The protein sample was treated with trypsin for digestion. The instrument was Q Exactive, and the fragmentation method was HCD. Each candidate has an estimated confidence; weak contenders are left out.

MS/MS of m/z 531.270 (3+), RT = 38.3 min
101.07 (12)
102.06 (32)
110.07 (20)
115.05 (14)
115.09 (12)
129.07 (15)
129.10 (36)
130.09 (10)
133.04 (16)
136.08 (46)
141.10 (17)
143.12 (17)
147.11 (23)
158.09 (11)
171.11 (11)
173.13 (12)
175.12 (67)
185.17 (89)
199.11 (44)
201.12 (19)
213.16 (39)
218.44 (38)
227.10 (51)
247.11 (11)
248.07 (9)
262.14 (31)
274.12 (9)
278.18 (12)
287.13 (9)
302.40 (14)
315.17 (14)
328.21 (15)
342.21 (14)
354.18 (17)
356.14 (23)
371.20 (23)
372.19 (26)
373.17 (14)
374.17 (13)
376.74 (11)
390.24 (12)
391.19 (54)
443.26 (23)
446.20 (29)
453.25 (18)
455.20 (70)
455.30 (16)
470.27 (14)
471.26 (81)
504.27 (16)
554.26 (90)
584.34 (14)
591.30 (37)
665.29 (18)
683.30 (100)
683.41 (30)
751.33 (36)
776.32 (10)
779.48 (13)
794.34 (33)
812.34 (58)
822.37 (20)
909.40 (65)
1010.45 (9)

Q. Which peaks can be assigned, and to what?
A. immonium E (102.06); immonium Y (136.08); y1-NH3 (158.09); y1 (175.12); a2 (185.17); PE-CO internal (199.11); b2 (213.16); PE internal (227.10); y2-NH3 (287.13); VK[+114.0429] internal (342.21); K[+114.0429]E-H2O internal (354.18); PEE internal (356.14); K[+114.0429]E internal (372.19); y3-NH3 (374.17); y3 (391.19); y7-H2O++ (446.20); VK[+114.0429]E-H2O internal (453.25); y7++ (455.20); b3 (455.30); VK[+114.0429]E internal (471.26); y4 (554.26); b4 (584.34); y5-H2O (665.29); y5 (683.30); b5 (683.41); y6-H2O (794.34); y6 (812.34); y7 (909.40)

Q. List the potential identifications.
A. LVK[+114.0429]EVPEEYSER (99%)

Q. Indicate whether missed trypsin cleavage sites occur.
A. Count: 0.

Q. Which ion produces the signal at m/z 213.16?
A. Ion b2 is the peak at m/z 213.16: the first 2 residues (LV), charge 1+.

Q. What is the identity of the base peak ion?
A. m/z 683.30 is labelled y5, which refers to the last 5 residues (EYSER), charge 1+.